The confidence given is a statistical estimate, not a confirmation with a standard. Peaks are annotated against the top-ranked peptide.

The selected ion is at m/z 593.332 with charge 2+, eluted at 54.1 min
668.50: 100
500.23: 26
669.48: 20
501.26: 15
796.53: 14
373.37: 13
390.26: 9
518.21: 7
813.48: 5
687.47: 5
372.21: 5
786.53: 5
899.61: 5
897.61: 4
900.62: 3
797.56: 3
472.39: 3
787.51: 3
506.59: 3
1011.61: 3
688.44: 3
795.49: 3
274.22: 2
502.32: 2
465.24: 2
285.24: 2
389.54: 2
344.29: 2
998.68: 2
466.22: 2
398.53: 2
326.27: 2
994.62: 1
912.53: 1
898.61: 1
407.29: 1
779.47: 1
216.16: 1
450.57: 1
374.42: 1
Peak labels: 274.22 (y2 +VR); 373.37 (y3 +V); 472.39 (y4 +V); 668.50 (y6 +PV); 796.53 (y7 +Q); 897.61 (y8 +T); 506.59 (y9(2+) +N); 390.26 (b4); 518.21 (b5 +Q); 813.48 (b8 +PVV); 912.53 (b9 +V); 372.21 (b4-H2O); 500.23 (b5-H2O); 795.49 (b8-H2O); 374.42 (y3 iso1); 669.48 (y6 iso1); 797.56 (y7 iso1); 898.61 (y8 iso1)
Peptide: SSNTQPVVVVR, probability 99%
Modified residues: none | Formula: C50H88N16O17 | Intensity explained: 77% | Backbone bonds with an ion: 7 of 10 | Residues whose order the peaks leave open: P6-V7, V10-R11

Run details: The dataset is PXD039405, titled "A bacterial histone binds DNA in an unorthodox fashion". The sample: organism: Bdellovibrio bacteriovorus; material: cells; extract: sucrose gradient top fraction (soluble cytosolic proteins); method: LTQ Orbitrap Velos, CID, 120 min stepped gradient. The peptides come from proteins digested with trypsin. Fragment ions were generated by CID. MS2 resolution: low (0.5 m/z tolerance).